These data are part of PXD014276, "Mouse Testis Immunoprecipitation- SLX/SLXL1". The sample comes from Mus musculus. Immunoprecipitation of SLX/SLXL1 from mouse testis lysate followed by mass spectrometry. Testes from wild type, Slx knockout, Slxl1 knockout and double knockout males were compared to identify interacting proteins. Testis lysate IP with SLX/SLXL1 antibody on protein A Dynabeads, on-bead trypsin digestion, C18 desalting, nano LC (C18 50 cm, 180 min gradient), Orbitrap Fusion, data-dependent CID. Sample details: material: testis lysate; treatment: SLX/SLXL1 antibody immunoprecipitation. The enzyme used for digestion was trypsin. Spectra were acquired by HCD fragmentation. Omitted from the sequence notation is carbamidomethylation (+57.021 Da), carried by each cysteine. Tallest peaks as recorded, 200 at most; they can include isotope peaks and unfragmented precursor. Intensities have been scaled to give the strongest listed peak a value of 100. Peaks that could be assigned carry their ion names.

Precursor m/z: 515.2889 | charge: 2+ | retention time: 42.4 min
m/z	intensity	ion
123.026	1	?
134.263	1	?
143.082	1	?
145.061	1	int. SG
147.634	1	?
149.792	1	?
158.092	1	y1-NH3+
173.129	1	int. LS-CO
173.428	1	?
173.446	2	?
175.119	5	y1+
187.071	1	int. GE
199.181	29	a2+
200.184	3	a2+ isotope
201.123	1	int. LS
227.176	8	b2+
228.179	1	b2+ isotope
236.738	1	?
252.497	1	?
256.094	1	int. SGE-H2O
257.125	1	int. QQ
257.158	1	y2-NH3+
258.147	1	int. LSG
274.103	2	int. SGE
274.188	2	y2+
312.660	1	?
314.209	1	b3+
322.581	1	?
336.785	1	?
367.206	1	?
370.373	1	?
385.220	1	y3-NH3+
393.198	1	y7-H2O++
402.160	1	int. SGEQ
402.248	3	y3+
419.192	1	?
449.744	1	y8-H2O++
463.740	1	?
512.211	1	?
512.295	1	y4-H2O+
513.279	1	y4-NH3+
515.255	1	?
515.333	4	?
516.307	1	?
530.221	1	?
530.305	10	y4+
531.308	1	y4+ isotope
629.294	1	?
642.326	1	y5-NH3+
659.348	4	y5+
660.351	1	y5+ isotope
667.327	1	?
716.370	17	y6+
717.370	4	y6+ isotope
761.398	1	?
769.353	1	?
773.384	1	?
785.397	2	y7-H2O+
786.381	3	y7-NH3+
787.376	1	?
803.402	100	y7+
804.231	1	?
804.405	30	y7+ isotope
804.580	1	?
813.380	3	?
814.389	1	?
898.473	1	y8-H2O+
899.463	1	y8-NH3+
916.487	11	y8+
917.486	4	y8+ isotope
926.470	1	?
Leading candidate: LLSGEQQVR
Estimated confidence: confident, 99%
Modifications: none
Calculated monoisotopic mass: 1028.5615 Da
Error: +1.7 ppm
Intensity explained: 90%
Bond coverage: 8 of 8
Measured neutral mass: 1028.563 Da
Specificity: one end was not made by the enzyme
Order not fixed by the main ion series: none